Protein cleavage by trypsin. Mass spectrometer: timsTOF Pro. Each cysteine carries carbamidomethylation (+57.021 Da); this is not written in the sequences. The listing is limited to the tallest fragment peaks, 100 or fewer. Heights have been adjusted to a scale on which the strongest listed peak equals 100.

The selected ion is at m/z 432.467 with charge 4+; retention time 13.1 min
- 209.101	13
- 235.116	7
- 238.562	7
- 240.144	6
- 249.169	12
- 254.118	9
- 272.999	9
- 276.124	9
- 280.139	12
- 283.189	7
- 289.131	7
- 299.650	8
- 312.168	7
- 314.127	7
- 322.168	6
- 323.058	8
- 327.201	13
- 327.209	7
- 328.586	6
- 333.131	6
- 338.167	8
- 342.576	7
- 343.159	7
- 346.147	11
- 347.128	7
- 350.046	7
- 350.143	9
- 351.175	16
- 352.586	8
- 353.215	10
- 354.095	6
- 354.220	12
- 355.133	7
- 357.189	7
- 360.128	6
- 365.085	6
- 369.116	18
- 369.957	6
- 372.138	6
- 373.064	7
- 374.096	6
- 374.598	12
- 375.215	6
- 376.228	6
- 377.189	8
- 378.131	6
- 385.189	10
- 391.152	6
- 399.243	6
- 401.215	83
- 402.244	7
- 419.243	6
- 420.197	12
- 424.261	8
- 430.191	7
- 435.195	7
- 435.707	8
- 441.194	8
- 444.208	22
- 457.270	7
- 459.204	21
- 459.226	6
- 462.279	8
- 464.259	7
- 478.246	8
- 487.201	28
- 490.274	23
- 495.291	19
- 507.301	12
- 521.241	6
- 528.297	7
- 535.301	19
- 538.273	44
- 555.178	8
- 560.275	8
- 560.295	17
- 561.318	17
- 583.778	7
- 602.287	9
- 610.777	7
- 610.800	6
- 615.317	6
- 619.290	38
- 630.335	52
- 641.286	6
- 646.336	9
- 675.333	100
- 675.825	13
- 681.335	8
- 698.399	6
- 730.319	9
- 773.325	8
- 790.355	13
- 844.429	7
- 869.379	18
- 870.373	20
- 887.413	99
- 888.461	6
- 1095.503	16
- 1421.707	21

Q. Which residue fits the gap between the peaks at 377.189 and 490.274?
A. Here the gap is 113.085, a match for leucine or isoleucine (L/I) with its residue mass of 113.084.

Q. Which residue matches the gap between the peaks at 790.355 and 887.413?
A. Peak-to-peak difference 97.058; matches proline (P), residue mass 97.053.

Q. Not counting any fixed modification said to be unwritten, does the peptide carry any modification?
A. No modifications to list.

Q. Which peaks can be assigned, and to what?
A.
| m/z | ion |
|---|---|
| 401.22 | y(3) +PER |
| 538.27 | y(4) +H |
| 675.33 | y(5) +H |
| 338.17 | y(5)²⁺ |
| 790.36 | y(6) +D |
| 887.41 | y(7) +P |
| 444.21 | y(7)²⁺ |
| 1095.50 | y(9) +AH |
| 583.78 | y(10)²⁺ +A |
| 619.29 | y(11)²⁺ +A |
| 675.83 | y(12)²⁺ +I |
| 1421.71 | y(13) +A |
| 209.10 | b(2) +AH |
| 377.19 | b(4) +PA |
| 490.27 | b(5) +I |
| 561.32 | b(6) +A |
| 521.24 | y(4)-NH3 |
| 773.33 | y(6)-NH3 |
| 870.37 | y(7)-NH3 |
| 610.78 | y(11)-NH3²⁺ |
| 462.28 | a(5) |
| 235.12 | internal-HP |
| 280.14 | internal-AAH |
| 327.20 | internal-AIAA |
| 350.14 | internal-HPD |
| 351.18 | internal-AAAH |
| 353.22 | internal-PAIA |
| 487.20 | internal-HPDH |
| 495.29 | internal-PAIAAA |

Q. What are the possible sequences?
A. AHPAIAAAHPDHHPER
Estimated confidence: confident

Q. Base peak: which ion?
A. m/z 675.333 corresponds to y(5), i.e. the last 5 residues (HHPER), charge 1+.